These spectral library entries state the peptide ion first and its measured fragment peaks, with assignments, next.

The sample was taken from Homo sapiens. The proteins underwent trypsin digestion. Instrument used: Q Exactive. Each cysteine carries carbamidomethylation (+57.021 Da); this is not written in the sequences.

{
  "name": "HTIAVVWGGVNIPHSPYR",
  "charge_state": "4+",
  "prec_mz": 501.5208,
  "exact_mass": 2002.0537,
  "masses": [151.0959, 155.0697, 156.0764, 159.0912, 170.0597, 175.1183, 177.1118, 182.0813, 183.1489, 187.0862, 195.1224, 199.0961, 199.1802, 200.1386, 212.1023, 214.1181, 233.1169, 235.1185, 239.1129, 239.1482, 241.1037, 243.1222, 251.0672, 251.1269, 251.1635, 271.1391, 272.1382, 289.1587, 300.1331, 313.0994, 315.1177, 328.1605, 369.6854, 371.2266, 391.2051, 396.2232, 411.1968, 423.2333, 428.2683, 435.2324, 440.2068, 441.2431, 444.2408, 482.2318, 494.3089, 503.2464, 504.2921, 522.3071, 524.7506, 603.3605, 610.2941, 621.3704, 647.8448, 659.3240, 717.3677, 739.3670, 756.3758, 761.3883, 869.4549, 983.5001, 1196.6141, 1197.5970, 1365.6663, 1382.6938],
  "heights": [2, 1, 2, 30, 6, 4, 8, 4, 2, 4, 3, 2, 2, 2, 2, 5, 7, 2, 8, 2, 3, 2, 14, 10, 8, 4, 7, 2, 18, 2, 5, 7, 2, 2, 1, 4, 6, 16, 2, 7, 3, 2, 2, 4, 5, 16, 9, 31, 2, 8, 2, 13, 3, 5, 6, 1, 100, 6, 5, 9, 17, 1, 16, 3],
  "ann": ["", "", "", "imm(W)", "", "y1", "", "", "", "", "", "", "", "", "", "VN internal", "", "PH internal", "b2", "", "", "", "", "", "", "GVN internal", "", "", "", "", "", "GGVN internal", "y6-H2O(2+)", "", "", "", "", "b4", "", "y3", "", "", "", "", "a5", "", "b5-H2O", "b5", "", "b6-H2O", "", "b6", "", "y5", "", "", "y6", "", "y7", "y8", "y11", "", "y12-NH3", "y12"]
}
Certainty: 99%

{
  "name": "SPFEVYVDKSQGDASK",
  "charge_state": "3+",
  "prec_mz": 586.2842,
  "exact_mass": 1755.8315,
  "masses": [147.1124, 157.0968, 159.0909, 175.1188, 183.1486, 185.0915, 185.1645, 199.1799, 201.1236, 205.0968, 211.1438, 213.1583, 216.1337, 217.1330, 227.1740, 230.0765, 234.1444, 235.1421, 237.1221, 244.1287, 245.1284, 249.1227, 263.1379, 277.1176, 305.1797, 332.1604, 334.1386, 338.1814, 340.1869, 374.1695, 376.1855, 408.7064, 457.2330, 461.2008, 475.2396, 477.2311, 521.2729, 560.2700, 588.2621, 604.2812, 636.3009, 692.3198, 720.3777, 733.3242, 735.3454, 736.3730, 816.4068, 820.4128, 835.4339, 846.4083, 913.4561, 935.4431, 943.4603, 964.4774, 1021.5031, 1034.5043, 1056.5417, 1197.5682, 1197.5811, 1296.6488, 1407.6736, 1425.6766, 1526.7839, 1572.7468],
  "heights": [3, 5, 1, 2, 9, 4, 2, 8, 2, 2, 4, 2, 1, 2, 2, 2, 1, 3, 3, 1, 2, 2, 2, 4, 2, 1, 3, 1, 2, 3, 2, 1, 7, 1, 4, 2, 1, 2, 1, 10, 4, 7, 2, 24, 3, 6, 2, 4, 3, 19, 2, 8, 100, 2, 4, 6, 2, 7, 3, 5, 3, 3, 1, 7],
  "ann": ["y1", "a2", "", "", "", "b2", "", "", "", "", "", "", "y2-H2O", "", "", "", "y2", "", "", "", "", "", "", "", "y3", "b3", "", "", "", "PFE internal", "FEV internal", "", "", "b4", "", "y5", "", "b5", "y6-NH3", "", "PFEVY internal", "y7", "", "", "", "", "", "y8", "", "", "", "y9", "", "", "", "y10", "", "y11", "", "y12", "y13-H2O", "y13", "", "y14"]
}
Certainty: 99%

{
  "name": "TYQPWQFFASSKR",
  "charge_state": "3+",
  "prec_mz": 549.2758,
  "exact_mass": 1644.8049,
  "masses": [149.0447, 159.0916, 167.0552, 169.1333, 170.0597, 174.0907, 175.1186, 177.1118, 181.0969, 192.1015, 193.0967, 200.1388, 204.1129, 208.1074, 217.1360, 221.0837, 225.0425, 233.0565, 237.1234, 237.1447, 239.0943, 240.0948, 251.0676, 256.1437, 265.1183, 277.0827, 284.1388, 292.1289, 295.1026, 298.1169, 299.0609, 309.1770, 313.1132, 315.1435, 335.1237, 355.0689, 363.1553, 369.1205, 373.1164, 390.2440, 393.1782, 395.1712, 412.1963, 476.7525, 477.2792, 505.2561, 513.3492, 520.1827, 523.2297, 553.8243, 669.3212, 670.3010, 691.3580, 695.3840, 718.3565, 842.4505, 877.3945, 953.4840, 970.5099, 1156.5868, 1203.6932, 1253.6406, 1363.6816, 2187.1514],
  "heights": [3, 13, 10, 3, 2, 2, 11, 3, 5, 4, 2, 2, 4, 7, 3, 15, 21, 3, 78, 3, 74, 9, 8, 15, 15, 7, 28, 4, 21, 5, 21, 2, 6, 9, 2, 5, 3, 29, 5, 5, 6, 3, 22, 4, 15, 14, 4, 3, 7, 2, 2, 5, 2, 49, 2, 69, 3, 12, 69, 44, 21, 78, 100, 8],
  "ann": ["", "imm(W)", "", "", "", "", "y1", "", "", "", "", "", "", "", "", "", "", "", "a2", "", "", "", "", "PW-CO internal", "b2", "", "PW internal", "YQ internal", "", "", "", "", "", "WQ internal", "", "", "", "", "", "y3", "b3", "", "QPW internal", "y8-H2O(2+)", "y4", "", "", "", "", "", "", "", "y11(2+)", "y6", "", "y7", "", "y8-NH3", "y8", "y9", "", "y10", "y11-H2O", ""]
}
Certainty: 99%

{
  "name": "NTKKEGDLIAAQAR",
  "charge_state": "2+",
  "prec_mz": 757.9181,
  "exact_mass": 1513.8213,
  "masses": [171.0758, 175.1175, 188.1029, 216.0983, 230.1494, 261.8604, 281.4712, 284.1225, 299.0615, 359.0266, 408.7148, 445.2473, 477.1425, 516.2897, 580.9545, 601.3297, 629.3719, 641.8054, 742.2541, 742.4543, 760.2633, 814.3315, 859.3520, 901.3321, 914.4999, 961.4041, 1043.5491, 1057.4911, 1171.6421, 1223.7635, 1299.7324, 1497.8000, 1514.8353],
  "heights": [2, 2, 2, 2, 2, 1, 1, 2, 15, 4, 2, 2, 2, 5, 2, 2, 7, 4, 6, 12, 19, 2, 2, 2, 16, 2, 36, 16, 26, 2, 10, 18, 100],
  "ann": ["", "y1", "a2", "b2", "", "", "", "", "", "", "", "y4", "", "y5", "", "b5", "y6", "", "", "y7", "", "", "", "", "y9", "", "y10", "", "y11", "", "y12", "", "precursor"]
}
Certainty: 99%